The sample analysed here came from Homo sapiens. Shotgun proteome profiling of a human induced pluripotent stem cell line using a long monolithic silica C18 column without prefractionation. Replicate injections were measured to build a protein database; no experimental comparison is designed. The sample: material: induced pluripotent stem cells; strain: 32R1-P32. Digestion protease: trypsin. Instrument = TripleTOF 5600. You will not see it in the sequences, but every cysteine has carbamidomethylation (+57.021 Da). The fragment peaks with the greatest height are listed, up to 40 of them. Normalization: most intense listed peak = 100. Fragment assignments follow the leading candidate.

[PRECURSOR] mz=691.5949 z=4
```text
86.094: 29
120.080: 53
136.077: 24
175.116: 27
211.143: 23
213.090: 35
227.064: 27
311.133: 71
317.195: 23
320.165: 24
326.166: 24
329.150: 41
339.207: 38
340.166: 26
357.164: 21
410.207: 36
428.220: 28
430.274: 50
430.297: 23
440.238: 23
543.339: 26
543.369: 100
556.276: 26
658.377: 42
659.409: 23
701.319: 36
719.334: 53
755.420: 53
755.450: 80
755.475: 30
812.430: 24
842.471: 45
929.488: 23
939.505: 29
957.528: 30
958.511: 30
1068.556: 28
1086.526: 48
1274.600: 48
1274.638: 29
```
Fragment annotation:
175.116  y1+ +R
317.195  y3+ +AA
430.274  y4+ +L
543.369  y5+ +L
658.377  y6+ +D
755.450  y7+ +P
842.471  y8+ +S
1086.526  y10+ +ED
1274.600  y12+ +GM
329.150  b3+ +EAQ
428.220  b4+ +V
556.276  b5+ +Q
719.334  b6+ +Y
929.488  b8+ +PL
939.505  y9-H2O+
311.133  b3-H2O+
410.207  b4-H2O+
701.319  b6-H2O+
211.143  int PL
86.094  immonium L/I
120.080  immonium F
136.077  immonium Y
Possible peptides: {"EAQVQYPLQTFAIGMEDSPDLLAAR": "confident, 99%"}
Chemical formula: C122H191N31O40S; Cleavages seen: 14 of 24; Source protein: Asparagine synthetase [glutamine-hydrolyzing] (ASNS, P08243); Species: Homo sapiens; Precursor neutral mass: 2762.350 Da; Order not shown by the fragments: E1-Q3, P7-L8, Q9-I13, G14-M15, E16-D17